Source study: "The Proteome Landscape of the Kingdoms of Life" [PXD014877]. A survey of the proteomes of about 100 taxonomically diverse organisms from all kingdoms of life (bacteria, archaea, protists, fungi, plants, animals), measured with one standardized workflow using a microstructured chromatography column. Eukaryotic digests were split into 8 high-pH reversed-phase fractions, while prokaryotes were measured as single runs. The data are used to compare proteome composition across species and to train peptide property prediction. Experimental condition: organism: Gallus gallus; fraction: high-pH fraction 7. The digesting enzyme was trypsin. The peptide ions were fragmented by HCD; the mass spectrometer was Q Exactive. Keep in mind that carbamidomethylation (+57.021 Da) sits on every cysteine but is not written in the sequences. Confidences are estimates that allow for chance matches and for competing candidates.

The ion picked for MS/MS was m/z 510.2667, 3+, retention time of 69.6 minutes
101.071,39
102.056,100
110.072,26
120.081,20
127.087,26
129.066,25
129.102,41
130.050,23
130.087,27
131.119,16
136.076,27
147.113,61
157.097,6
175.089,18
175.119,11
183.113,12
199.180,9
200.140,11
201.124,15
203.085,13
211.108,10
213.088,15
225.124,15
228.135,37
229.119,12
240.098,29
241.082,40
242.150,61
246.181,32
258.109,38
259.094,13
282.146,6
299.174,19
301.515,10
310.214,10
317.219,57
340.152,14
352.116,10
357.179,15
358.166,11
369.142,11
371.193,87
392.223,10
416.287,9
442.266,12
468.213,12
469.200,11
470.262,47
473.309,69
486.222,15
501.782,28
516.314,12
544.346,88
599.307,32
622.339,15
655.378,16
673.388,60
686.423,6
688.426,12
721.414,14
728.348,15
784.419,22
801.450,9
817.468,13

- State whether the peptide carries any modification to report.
  No.

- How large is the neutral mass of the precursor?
  Computed: 1527.778 Da. Method: (m/z − 1.00728) × 3.

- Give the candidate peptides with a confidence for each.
  IQEVEEQEAGVAVK, confident, 99%

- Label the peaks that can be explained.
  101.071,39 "Q immonium"
102.056,100 "E immonium"
110.072,26 "?"
120.081,20 "?"
127.087,26 "?"
129.066,25 "int. AG"
129.102,41 "y1-H2O"
130.050,23 "?"
130.087,27 "y1-NH3"
131.119,16 "?"
136.076,27 "?"
147.113,61 "y1"
157.097,6 "int. GV"
175.089,18 "?"
175.119,11 "?"
183.113,12 "?"
199.180,9 "?"
200.140,11 "?"
201.124,15 "int. EV-CO"
203.085,13 "?"
211.108,10 "int. EV-H2O"
213.088,15 "?"
225.124,15 "b2-NH3"
228.135,37 "int. AGV"
229.119,12 "int. EV"
240.098,29 "int. QE-H2O"
241.082,40 "int. EE-H2O"
242.150,61 "b2"
246.181,32 "y2"
258.109,38 "int. QE"
259.094,13 "int. EE"
282.146,6 "?"
299.174,19 "int. AGVA"
301.515,10 "?"
310.214,10 "?"
317.219,57 "y3"
340.152,14 "?"
352.116,10 "?"
357.179,15 "int. QEV"
358.166,11 "?"
369.142,11 "?"
371.193,87 "b3"
392.223,10 "y8-H2O++"
416.287,9 "y4"
442.266,12 "a4"
468.213,12 "?"
469.200,11 "?"
470.262,47 "b4"
473.309,69 "y5"
486.222,15 "int. QEVE"
501.782,28 "?"
516.314,12 "?"
544.346,88 "y6"
599.307,32 "b5"
622.339,15 "?"
655.378,16 "y7-H2O"
673.388,60 "y7"
686.423,6 "?"
688.426,12 "?"
721.414,14 "?"
728.348,15 "b6"
784.419,22 "y8-NH3"
801.450,9 "y8"
817.468,13 "?"